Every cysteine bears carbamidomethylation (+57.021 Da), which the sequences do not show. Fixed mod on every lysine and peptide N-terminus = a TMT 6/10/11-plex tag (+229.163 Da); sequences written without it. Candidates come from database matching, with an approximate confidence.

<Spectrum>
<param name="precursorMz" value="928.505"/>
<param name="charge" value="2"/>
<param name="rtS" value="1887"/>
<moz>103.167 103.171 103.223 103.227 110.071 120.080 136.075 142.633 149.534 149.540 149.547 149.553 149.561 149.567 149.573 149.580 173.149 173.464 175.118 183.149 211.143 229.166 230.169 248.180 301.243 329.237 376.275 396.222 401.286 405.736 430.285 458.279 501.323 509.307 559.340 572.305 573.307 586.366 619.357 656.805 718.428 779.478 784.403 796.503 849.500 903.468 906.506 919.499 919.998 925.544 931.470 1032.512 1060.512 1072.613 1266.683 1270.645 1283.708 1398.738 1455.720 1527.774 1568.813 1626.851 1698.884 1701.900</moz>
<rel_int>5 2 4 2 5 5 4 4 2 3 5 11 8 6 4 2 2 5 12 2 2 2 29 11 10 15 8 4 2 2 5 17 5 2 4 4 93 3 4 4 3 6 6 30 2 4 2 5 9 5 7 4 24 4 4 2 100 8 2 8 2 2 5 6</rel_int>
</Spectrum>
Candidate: VEDPNFEPLGQLIR
How sure: confident, 99%
Theoretical neutral mass: 1855.0043 Da | Backbone bonds with an ion: 10 of 13 | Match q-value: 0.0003 | Species: Chaetomium thermophilum | Order not fixed by the main ion series: P4-N5, P8-L9, G10-Q11
Ions assigned: 120.080: immonium F, 175.118: y1, 183.149: int(PL-CO), 211.143: int(PL), 230.169: tag ion, 301.243: a1, 329.237: b1, 396.222: int(PLGQ), 401.286: y3, 430.285: a2, 458.279: b2, 509.307: int(PLGQL), 573.307: b3, 586.366: y5, 779.478: y7-NH3, 784.403: b5, 796.503: y7, 919.499: precursor-H2O++, 919.998: precursor-NH3++, 925.544: y8, 931.470: b6, 1032.512: a7, 1060.512: b7, 1072.613: y9, 1266.683: y11-NH3, 1270.645: b9, 1283.708: y11, 1398.738: y12, 1455.720: b11, 1527.774: y13, 1568.813: b12

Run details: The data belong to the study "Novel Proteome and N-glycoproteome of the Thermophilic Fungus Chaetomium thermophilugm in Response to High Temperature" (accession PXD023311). The analysed material came from Thermochaetoides thermophila. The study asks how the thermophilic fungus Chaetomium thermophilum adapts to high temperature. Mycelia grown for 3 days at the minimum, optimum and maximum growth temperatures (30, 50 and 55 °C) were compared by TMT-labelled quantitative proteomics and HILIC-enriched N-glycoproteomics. Sample conditions: strain: CGMCC 3.17990; material: mycelium; medium: CCM medium; time: 3 days growth; temperature: 30, 50 and 55 °C mixed in one TMT set; fraction: 17. The sample was digested using trypsin. How were the spectra acquired? On Q Exactive Plus, using HCD.